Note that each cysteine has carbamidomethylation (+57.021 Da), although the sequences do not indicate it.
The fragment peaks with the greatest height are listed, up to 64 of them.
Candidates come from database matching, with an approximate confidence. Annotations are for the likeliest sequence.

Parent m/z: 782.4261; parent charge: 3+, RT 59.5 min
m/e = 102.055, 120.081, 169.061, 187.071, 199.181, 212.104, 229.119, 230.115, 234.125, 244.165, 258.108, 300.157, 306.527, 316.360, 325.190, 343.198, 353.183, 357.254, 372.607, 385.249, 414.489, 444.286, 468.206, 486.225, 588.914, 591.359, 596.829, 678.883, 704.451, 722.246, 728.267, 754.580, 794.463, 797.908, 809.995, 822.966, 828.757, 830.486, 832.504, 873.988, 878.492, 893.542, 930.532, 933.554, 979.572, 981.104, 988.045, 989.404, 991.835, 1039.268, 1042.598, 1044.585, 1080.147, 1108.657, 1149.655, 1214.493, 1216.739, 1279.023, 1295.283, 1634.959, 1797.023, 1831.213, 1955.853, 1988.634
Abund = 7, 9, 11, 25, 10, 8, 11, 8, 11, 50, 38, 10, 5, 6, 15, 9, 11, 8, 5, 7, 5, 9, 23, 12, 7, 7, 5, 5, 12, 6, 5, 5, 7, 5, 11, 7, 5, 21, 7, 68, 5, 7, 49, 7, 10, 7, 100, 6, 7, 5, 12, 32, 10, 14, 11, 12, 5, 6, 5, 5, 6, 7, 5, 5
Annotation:
- 244.165: y2 +PK
- 357.254: y3 +L
- 444.286: y4 +S
- 591.359: y5 +F
- 832.504: y7 +QL
- 933.554: y8 +T
- 830.486: y15 2+
- 873.988: y16 2+ +S
- 930.532: y17 2+ +L
- 988.045: y18 2+ +D
- 1044.585: y19 2+ +L
- 187.071: b2 +EG
- 258.108: b3 +A
- 486.225: b5 +LD
- 169.061: b2-H2O
- 353.183: b4-H2O
- 468.206: b5-H2O
- 102.055: a1
- 230.115: a3
- 229.119: LD internal
- 300.157: ALD internal
- 325.190: TQL-H2O internal
- 343.198: TQL internal
- 120.081: Imm-F
Assignment: EGALDLSGLRAIDTTQLFSLPK (high, 99%)
Modifications: none | Calculated mass: 2344.2638 Da | Precursor mass error: -3.1 ppm | Matched intensity: 66% | Taxon: Homo sapiens

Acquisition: Organism(s): Homo sapiens. Protease for the digest: trypsin. Ions fragmented via HCD.